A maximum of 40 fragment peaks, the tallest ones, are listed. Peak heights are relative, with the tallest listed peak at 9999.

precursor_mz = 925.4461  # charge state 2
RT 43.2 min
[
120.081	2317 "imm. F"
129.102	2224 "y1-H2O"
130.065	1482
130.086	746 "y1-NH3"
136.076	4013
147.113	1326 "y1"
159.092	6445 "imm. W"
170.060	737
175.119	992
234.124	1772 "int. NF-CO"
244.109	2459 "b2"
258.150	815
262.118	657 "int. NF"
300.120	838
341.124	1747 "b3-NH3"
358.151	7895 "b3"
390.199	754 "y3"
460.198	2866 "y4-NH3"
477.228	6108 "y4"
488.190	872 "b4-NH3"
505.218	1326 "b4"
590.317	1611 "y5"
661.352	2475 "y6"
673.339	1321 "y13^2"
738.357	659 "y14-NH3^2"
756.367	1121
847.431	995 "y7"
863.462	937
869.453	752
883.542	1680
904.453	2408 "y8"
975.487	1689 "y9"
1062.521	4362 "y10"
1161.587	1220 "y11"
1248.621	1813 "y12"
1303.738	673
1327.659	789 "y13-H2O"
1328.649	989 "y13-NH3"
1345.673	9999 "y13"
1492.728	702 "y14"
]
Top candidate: WGNFPSVSAGWAISNEK (0.99)
Mods: none
Elemental formula: C85H120N22O25
Calculated monoisotopic mass: 1848.8795 Da
Intensity explained: 83%
Bonds covered: 14 of 16
Precursor neutral mass: 1848.878 Da

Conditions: The protein sample was treated with trypsin for digestion. Peptides were fragmented with HCD and the spectra were recorded on Q Exactive HF.